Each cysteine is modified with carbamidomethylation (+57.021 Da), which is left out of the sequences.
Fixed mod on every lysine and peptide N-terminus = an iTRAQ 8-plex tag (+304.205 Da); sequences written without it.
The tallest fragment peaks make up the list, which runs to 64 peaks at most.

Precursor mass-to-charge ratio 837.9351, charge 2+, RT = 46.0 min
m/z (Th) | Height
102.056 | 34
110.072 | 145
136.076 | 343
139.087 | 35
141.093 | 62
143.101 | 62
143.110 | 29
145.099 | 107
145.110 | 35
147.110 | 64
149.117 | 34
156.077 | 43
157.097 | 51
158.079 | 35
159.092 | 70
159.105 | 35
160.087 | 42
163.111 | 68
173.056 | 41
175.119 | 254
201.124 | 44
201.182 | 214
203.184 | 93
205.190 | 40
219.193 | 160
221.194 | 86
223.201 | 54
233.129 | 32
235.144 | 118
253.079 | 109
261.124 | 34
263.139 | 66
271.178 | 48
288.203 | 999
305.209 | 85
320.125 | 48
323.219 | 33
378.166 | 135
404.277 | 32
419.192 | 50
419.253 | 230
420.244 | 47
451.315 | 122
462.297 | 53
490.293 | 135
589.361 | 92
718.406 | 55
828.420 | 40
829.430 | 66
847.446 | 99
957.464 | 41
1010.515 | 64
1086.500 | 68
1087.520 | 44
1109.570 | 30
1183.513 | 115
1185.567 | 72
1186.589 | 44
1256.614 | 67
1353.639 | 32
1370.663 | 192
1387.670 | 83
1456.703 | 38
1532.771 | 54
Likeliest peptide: NAVEEYVYDIR
Confidence: high, 99%
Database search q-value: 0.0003
Protein: Heat shock protein (C7M84_002199, A0A3R7MCL9)
Position in protein: 306-316
Protein's organism: Penaeus vannamei
Observed mass: 1673.856 Da
Residues whose order the peaks leave open: Y8-D9
Peak labels: 102.056: immonium E, 136.076: immonium Y, 175.119: y1, 235.144: int YV-CO, 263.139: int YV, 271.178: y2-NH3, 288.203: y2, 378.166: int VYD, 419.253: b1, 462.297: a2, 490.293: b2, 589.361: b3, 718.406: b4, 828.420: y6, 829.430: precursor-NH3^2+, 847.446: b5, 957.464: y7, 1010.515: b6, 1086.500: y8, 1109.570: b7, 1185.567: y9, 1256.614: y10, 1370.663: b9-NH3, 1387.670: b9

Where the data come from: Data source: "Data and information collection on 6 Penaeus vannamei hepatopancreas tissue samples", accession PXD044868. The sample derives from Penaeus vannamei. Recorded for this sample: material: hepatopancreas; treatment: white spot syndrome virus infection; time: 12 h post infection. Enzyme: trypsin. The experiment used Q Exactive HF as its mass spectrometer.